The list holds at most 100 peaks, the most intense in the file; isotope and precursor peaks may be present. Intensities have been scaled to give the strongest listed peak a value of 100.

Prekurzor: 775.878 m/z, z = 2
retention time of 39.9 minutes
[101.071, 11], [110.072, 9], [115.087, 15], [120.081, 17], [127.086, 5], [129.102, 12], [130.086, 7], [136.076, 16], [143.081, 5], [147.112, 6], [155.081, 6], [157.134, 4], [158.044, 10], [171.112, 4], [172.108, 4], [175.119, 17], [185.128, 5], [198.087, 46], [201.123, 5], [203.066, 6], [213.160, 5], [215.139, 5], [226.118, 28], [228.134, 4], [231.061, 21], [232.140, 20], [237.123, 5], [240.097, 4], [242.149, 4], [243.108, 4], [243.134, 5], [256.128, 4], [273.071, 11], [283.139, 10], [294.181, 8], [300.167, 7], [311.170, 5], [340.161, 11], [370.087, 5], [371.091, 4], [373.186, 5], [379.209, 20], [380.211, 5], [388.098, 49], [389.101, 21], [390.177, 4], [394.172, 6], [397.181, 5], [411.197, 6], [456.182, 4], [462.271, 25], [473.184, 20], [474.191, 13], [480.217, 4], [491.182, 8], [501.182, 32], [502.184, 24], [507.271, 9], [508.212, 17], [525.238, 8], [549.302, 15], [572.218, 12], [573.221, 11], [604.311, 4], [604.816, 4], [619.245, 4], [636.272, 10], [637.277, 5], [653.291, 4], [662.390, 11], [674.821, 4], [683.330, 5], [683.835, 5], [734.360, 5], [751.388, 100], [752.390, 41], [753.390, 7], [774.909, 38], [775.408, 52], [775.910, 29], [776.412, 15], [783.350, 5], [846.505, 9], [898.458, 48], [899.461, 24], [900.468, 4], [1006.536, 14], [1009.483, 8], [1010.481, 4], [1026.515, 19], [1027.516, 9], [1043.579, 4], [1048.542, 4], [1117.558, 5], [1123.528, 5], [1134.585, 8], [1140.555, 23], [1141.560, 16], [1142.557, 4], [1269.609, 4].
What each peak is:
175.119 → y1
232.140 → y2
379.209 → y3
507.271 → y4
751.388 → y6
898.458 → y7
1026.515 → y8
1140.555 → y9
683.330 → y11++
283.139 → b4
411.197 → b5
525.238 → b6
653.291 → b7
734.360 → y6-NH3
1009.483 → y8-NH3
1123.528 → y9-NH3
674.821 → y11-NH3++
394.172 → b5-NH3
508.212 → b6-NH3
636.272 → b7-NH3
783.350 → b8-NH3
101.071 → a2
340.161 → PQN internal
373.186 → QFP internal
390.177 → NQF internal
397.181 → GPQN internal
120.081 → immonium F
380.211 → y3 iso1
637.277 → b7-NH3 iso1
683.835 → y11++ iso1
752.390 → y6 iso1
753.390 → y6 iso2
899.461 → y7 iso1
900.468 → y7 iso2
1010.481 → y8-NH3 iso1
1027.516 → y8 iso1
1141.560 → y9 iso1
1142.557 → y9 iso2
Candidate: AGGPQNQFPFQFGR
Confidence in the match: 99%
Competing matches: none
Intensity explained: 42%; Bond coverage: 10 of 13; Source protein: AT-rich interactive domain-containing protein 1A (ARID1A, O14497); Order not fixed by the main ion series: A1-G3, P9-F10

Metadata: The sample derives from Homo sapiens. MS2 fragmentation method: HCD.